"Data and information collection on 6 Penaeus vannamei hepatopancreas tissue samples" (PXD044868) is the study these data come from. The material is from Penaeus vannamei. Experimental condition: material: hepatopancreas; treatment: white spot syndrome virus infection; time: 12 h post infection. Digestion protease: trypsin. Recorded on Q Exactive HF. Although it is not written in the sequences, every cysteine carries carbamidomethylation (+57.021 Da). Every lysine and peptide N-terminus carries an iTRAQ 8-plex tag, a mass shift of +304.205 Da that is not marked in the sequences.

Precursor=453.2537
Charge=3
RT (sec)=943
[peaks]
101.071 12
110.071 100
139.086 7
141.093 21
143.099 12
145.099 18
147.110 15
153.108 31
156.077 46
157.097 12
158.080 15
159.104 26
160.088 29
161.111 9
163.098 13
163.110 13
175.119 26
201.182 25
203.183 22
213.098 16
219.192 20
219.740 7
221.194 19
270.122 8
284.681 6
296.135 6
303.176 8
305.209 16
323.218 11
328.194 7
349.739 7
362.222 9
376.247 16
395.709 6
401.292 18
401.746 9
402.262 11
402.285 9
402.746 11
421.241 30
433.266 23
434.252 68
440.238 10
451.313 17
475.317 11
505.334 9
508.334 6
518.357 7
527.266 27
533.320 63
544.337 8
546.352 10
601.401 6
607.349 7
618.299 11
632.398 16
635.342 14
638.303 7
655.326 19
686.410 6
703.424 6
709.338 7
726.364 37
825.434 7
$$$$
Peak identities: 175.119 y1, 303.176 y2, 440.238 y3, 527.266 y4, 655.326 y5, 726.364 y6, 825.434 y7, 434.252 b1, 533.320 b2, 632.398 b3, 703.424 b4, 638.303 y5-NH3, 709.338 y6-NH3, 505.334 a2, 101.071 immonium Q, 110.071 immonium H
Sequences that fit:
- EVVAQSHQR (0.99)
Formula: C50[13C]7H96N19[15N]O18
Matched intensity: 38%
Backbone bonds with an ion: 8 of 8
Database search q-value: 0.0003
Source protein: Uncharacterized protein (C7M84_024204, A0A423U1Q1)
Protein's organism: Penaeus vannamei
Measured neutral mass: 1356.739 Da
Residues whose order the peaks leave open: none